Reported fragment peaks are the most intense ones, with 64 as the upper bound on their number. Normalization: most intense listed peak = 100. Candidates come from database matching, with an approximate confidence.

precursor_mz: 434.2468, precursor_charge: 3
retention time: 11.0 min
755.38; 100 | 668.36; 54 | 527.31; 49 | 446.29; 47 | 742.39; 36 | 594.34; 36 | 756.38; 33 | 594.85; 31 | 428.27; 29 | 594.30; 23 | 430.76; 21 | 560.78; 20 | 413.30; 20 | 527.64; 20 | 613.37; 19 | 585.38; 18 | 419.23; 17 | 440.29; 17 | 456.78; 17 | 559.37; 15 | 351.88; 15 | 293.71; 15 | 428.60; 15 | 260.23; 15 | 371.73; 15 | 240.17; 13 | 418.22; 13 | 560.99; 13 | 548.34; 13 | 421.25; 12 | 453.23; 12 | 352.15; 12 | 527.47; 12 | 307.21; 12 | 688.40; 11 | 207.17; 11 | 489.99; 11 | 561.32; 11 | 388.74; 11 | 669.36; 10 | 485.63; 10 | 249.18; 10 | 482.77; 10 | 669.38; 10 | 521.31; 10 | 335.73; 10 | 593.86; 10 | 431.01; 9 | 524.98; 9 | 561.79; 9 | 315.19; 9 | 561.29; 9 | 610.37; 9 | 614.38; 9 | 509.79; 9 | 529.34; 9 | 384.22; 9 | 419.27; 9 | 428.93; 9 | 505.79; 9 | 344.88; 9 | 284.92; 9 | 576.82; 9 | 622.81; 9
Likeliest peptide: RKQAEEIGEKL, probability 0.99
Chemical formula: C55H97N17O19 | Calculated mass: 1299.7147 Da | Bond coverage: 7 of 10 | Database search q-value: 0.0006 | Neutral mass: 1299.719 Da | Order taken from the database: R1-Q3, A4-E5
Ion assignments:
755.38; 100 ? | 668.36; 54 ? | 527.31; 49 ? | 446.29; 47 y4+ | 742.39; 36 b6+ | 594.34; 36 ? | 756.38; 33 ? | 594.85; 31 ? | 428.27; 29 ? | 594.30; 23 ? | 430.76; 21 ? | 560.78; 20 ? | 413.30; 20 b3+ | 527.64; 20 ? | 613.37; 19 b5+ | 585.38; 18 b10++ | 419.23; 17 ? | 440.29; 17 ? | 456.78; 17 b8++ | 559.37; 15 y5+ | 351.88; 15 ? | 293.71; 15 ? | 428.60; 15 ? | 260.23; 15 y2+ | 371.73; 15 b6++ | 240.17; 13 ? | 418.22; 13 ? | 560.99; 13 ? | 548.34; 13 ? | 421.25; 12 ? | 453.23; 12 ? | 352.15; 12 ? | 527.47; 12 ? | 307.21; 12 b5++ | 688.40; 11 y6+ | 207.17; 11 b3++ | 489.99; 11 ? | 561.32; 11 ? | 388.74; 11 ? | 669.36; 10 ? | 485.63; 10 ? | 249.18; 10 ? | 482.77; 10 ? | 669.38; 10 ? | 521.31; 10 b9++ | 335.73; 10 ? | 593.86; 10 ? | 431.01; 9 ? | 524.98; 9 ? | 561.79; 9 ? | 315.19; 9 ? | 561.29; 9 ? | 610.37; 9 ? | 614.38; 9 b5+ iso1 | 509.79; 9 ? | 529.34; 9 ? | 384.22; 9 ? | 419.27; 9 ? | 428.93; 9 ? | 505.79; 9 ? | 344.88; 9 y6++ | 284.92; 9 ? | 576.82; 9 ? | 622.81; 9 ?

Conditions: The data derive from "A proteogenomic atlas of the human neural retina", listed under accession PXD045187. Source organism: Homo sapiens. Conditions of this sample: material: neural retina; clinical group: healthy (no visual impairment). Digestion: chymotrypsin. MS instrument: timsTOF Pro 2. Expect fragment mass errors of up to 0.5 m/z.